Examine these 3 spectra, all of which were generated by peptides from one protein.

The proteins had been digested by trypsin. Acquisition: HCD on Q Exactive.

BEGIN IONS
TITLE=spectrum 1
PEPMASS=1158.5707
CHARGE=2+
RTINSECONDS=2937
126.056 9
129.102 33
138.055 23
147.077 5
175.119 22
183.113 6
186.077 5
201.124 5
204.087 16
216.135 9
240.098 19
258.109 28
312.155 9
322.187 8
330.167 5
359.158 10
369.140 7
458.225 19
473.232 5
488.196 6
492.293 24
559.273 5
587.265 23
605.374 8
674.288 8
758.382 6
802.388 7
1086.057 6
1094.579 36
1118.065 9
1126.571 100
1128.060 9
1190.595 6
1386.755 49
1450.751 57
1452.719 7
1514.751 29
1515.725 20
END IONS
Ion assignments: 175.119: y1, 322.187: y2, 492.293: y4, 605.374: y5, 1514.751: y12, 201.124: b2, 330.167: b3, 458.225: b4, 587.265: b5, 802.388: b7, 1126.571: b10, 1450.751: y12-CH4SO, 183.113: b2-H2O, 312.155: b3-H2O, 559.273: a5, 216.135: int SK, 240.098: int EQ-H2O, 258.109: int EQ, 359.158: int TEQ, 473.232: int QESK, 488.196: int TEQE
Call: VTEQESKPVQM[Oxidation]M[Oxidation]YQIGLFR
Conf.: almost certain, 99%
Other candidates: none close

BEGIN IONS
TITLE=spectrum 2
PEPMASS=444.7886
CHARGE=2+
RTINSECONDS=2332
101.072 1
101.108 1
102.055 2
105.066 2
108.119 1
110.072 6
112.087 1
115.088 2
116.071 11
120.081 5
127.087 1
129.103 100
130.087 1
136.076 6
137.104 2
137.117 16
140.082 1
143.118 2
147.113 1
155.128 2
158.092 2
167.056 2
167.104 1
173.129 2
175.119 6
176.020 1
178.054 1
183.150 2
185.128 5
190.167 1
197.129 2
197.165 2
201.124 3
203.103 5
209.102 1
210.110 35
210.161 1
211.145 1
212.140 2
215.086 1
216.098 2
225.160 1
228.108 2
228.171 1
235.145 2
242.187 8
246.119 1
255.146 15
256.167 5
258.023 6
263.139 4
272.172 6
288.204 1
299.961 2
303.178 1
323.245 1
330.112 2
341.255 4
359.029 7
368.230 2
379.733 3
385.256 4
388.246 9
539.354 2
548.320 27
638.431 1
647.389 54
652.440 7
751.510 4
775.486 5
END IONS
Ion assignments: 175.119: y1, 272.172: y2, 385.256: y3, 548.320: y4, 647.389: y5, 775.486: y6, 388.246: y6^2+, 242.187: b2, 341.255: b3, 158.092: y1-NH3, 255.146: y2-NH3, 368.230: y3-NH3, 379.733: y6-NH3^2+, 225.160: b2-NH3, 323.245: b3-H2O, 101.108: imm K, 112.087: imm R-NH3, 136.076: imm Y
Call: IKVYLPR
Conf.: almost certain, 99%
Other candidates: none close

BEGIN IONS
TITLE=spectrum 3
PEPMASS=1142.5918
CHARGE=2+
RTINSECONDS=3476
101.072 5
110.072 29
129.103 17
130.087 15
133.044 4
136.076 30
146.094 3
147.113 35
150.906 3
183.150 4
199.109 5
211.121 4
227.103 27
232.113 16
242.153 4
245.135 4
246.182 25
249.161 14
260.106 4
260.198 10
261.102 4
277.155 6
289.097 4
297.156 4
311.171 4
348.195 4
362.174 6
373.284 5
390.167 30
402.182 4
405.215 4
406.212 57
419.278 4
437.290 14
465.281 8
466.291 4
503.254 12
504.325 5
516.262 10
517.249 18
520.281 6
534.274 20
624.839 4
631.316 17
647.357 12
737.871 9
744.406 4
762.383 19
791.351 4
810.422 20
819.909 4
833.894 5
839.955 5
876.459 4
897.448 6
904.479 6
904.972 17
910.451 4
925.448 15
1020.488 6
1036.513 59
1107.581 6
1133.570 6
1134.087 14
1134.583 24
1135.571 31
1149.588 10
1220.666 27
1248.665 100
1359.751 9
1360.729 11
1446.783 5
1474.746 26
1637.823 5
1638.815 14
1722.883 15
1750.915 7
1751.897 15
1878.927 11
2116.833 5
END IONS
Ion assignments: 147.113: y1, 246.182: y2, 406.212: y3, 534.274: y4, 647.357: y5, 810.422: y6, 1036.513: y8, 1149.588: y9, 1359.751: y11, 839.955: y13^2+, 904.479: y14^2+, 277.155: b2, 348.195: b3, 762.383: b6, 925.448: b7, 1135.571: b9, 1248.665: b10, 624.839: b10^2+, 1474.746: b12, 737.871: b12^2+, 1637.823: b13, 1750.915: b14, 129.103: y1-H2O, 130.087: y1-NH3, 516.262: y4-H2O, 517.249: y4-NH3, 249.161: a2, 897.448: a7, 1107.581: a9, 1220.666: a10, 1133.570: parent-H2O^2+, 1134.087: parent-NH3^2+, 199.109: int PE-CO, 227.103: int PE, 232.113: int C[Carbamidomethyl]V-CO, 242.153: int LQ, 260.106: int C[Carbamidomethyl]V, 261.102: int QC[Carbamidomethyl]-CO, 289.097: int QC[Carbamidomethyl], 390.167: int PEY, 402.182: int LQC[Carbamidomethyl], 405.215: int YLQ, 503.254: int LPEY, 101.072: imm Q, 133.044: imm C(cam), 136.076: imm Y, 1134.583: parent-NH3^2+ isotope
Call: LYAEERYPILPEYLQC[Carbamidomethyl]VK
Conf.: almost certain, 99%
Other candidates: none close

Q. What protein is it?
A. Ovalbumin (SERPINB14, P01012, Gallus gallus).

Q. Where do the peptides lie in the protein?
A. LYAEERYPILPEYLQCVK (106-123), VTEQESKPVQMMYQIGLFR (201-219), IKVYLPR (279-285).

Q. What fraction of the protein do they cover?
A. Covered residues: 44/386 (11%).